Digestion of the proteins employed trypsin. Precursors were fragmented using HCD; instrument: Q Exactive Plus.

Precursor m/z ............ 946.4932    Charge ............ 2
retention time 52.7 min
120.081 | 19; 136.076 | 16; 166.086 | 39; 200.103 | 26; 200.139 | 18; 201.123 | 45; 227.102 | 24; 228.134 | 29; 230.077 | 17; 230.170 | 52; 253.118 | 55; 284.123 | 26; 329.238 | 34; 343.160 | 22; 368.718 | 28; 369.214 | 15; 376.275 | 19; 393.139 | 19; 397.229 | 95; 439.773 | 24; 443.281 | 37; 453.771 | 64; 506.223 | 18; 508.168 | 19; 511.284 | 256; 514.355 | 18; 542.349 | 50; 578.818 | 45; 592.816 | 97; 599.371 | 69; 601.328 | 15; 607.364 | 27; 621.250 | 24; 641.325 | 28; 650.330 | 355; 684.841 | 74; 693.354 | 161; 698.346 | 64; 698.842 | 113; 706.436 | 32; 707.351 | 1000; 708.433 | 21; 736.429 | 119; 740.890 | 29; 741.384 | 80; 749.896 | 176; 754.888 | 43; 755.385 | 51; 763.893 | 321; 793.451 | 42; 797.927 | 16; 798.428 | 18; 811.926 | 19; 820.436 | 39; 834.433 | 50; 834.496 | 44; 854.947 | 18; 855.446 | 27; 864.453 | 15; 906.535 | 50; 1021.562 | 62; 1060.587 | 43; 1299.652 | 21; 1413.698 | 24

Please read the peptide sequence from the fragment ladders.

Precursor m/z 946.4932 at 2+ works out to 1890.972 Da neutral mass.

b ladder, starting at 1.007 for a proton, read from the N-terminus:
b1 329.238: +328.231 = V with the terminal +229.16
b2 443.281: +114.043 = N
b3 542.349: +99.068 = V
b4 599.371: +57.022 = G
b5 736.429: +137.058 = H
b6 793.451: +57.022 = G
b7 906.535: +113.084 = L/I
b8 1021.562: +115.027 = D
b10 1299.652: +278.090 = perhaps D + Y, or F + M, or M + M(+15.99) (order unknown)
b11 1413.698: +114.046 = N
Last b ion to whole peptide (MH+, less water): 460.27 = unidentified residues

Partial sequence: [TMT6plex]-VNVGHGLD[278.090]N[460.27]. I and L are not distinguished.

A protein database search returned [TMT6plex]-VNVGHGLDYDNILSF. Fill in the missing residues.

- YD: calculated 278.090, observed 278.090
- ILSF: calculated 460.269, observed 460.27
Its calculated mass is 1890.968 Da, and the precursor gives 1890.972.

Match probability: 0.99
Peak labels: 120.081 -> immonium F | 136.076 -> immonium Y | 166.086 -> y1 | 200.139 -> internal NI-CO | 201.123 -> internal LS | 228.134 -> internal NI | 230.077 -> internal DN | 230.170 -> whole tag | 253.118 -> y2 | 329.238 -> b1 | 343.160 -> internal DNI | 393.139 -> internal YDN | 443.281 -> b2 | 453.771 -> b7^2 | 506.223 -> internal YDNI | 508.168 -> internal DYDN | 511.284 -> b8^2 | 514.355 -> a3 | 542.349 -> b3 | 592.816 -> b9^2 | 599.371 -> b4 | 641.325 -> b10-H2O^2 | 650.330 -> b10^2 | 698.346 -> b11-H2O^2 | 698.842 -> b11-NH3^2 | 707.351 -> b11^2 | 708.433 -> a5 | 736.429 -> b5 | 754.888 -> b12-H2O^2 | 755.385 -> b12-NH3^2 | 763.893 -> b12^2 | 793.451 -> b6 | 811.926 -> b13-NH3^2 | 820.436 -> b13^2 | 854.947 -> b14-H2O^2 | 855.446 -> b14-NH3^2 | 906.535 -> b7 | 1021.562 -> b8 | 1299.652 -> b10 | 1413.698 -> b11